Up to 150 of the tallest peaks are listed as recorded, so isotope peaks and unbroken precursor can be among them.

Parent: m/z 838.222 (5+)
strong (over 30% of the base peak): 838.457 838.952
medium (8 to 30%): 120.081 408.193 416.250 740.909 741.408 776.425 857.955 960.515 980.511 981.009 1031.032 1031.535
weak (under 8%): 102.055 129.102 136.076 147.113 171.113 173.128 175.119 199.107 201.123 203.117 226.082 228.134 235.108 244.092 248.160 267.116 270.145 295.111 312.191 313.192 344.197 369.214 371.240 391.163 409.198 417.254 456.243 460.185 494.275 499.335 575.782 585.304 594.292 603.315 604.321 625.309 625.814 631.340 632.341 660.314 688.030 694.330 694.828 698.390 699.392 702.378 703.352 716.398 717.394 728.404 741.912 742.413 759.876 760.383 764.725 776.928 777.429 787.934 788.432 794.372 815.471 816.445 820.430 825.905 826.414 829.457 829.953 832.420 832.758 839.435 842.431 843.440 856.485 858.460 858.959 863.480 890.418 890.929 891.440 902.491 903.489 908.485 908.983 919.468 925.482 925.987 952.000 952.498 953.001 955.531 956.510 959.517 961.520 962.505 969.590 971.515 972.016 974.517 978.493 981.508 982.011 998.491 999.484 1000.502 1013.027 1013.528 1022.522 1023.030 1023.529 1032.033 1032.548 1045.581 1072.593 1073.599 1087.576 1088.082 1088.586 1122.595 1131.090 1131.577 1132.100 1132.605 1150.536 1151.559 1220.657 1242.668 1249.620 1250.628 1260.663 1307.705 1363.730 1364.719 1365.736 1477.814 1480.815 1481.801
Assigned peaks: E immonium = 102.055; F immonium = 120.081; Y immonium = 136.076; int. SL-CO = 173.128; y1 = 175.119; int. SL = 201.123; int. NE-H2O = 226.082; int. LN = 228.134; int. FS = 235.108; int. NE = 244.092; y3 = 371.240; int. NEF = 391.163; y13+++ = 494.275; y4 = 499.335; y6 = 728.404; y13++ = 740.909; y13++ 13C = 741.408; y13++ 13C2 = 741.912; y13++ 13C3 = 742.413; b14-H2O++ = 759.876; b14-H2O++ 13C = 760.383; y14++ = 776.425; y14++ 13C = 776.928; y14++ 13C2 = 777.429; b7-H2O = 829.457; y15++ = 857.955; y15++ 13C = 858.460; y15++ 13C2 = 858.959; b16++ = 890.418; y16++ = 908.485; y16++ 13C = 908.983; y17++ = 952.000; y17++ 13C = 952.498; y17++ 13C2 = 953.001; b8 = 962.505; y8 = 969.590; y18++ = 980.511; y18++ 13C = 981.009; y18++ 13C2 = 981.508; y18++ 13C3 = 982.011; y19-NH3++ = 1022.522; y19-NH3++ 13C = 1023.030; y19-NH3++ 13C2 = 1023.529; y19++ = 1031.032; y19++ 13C = 1031.535; y19++ 13C2 = 1032.033; y20++ = 1087.576; y20++ 13C = 1088.082; y20++ 13C2 = 1088.586; y21++ = 1131.090; y13 = 1480.815
Best match: MFIIDKVDGDVCSLNEFSITGSTYAPEGEVLKNDKPVR
Conf.: very likely, 90%
Stretches of unproven order: M1-D8, G9-E16, P26-V30, L31-K32, N33-D34, P36-V37

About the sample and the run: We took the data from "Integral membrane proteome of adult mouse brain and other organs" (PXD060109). Organism: Mus musculus. Sample conditions: genotype: wild type; material: skeletal muscle; extract: integral membrane fraction (carbonate-extracted); time: adult. Protein digestion was performed with trypsin.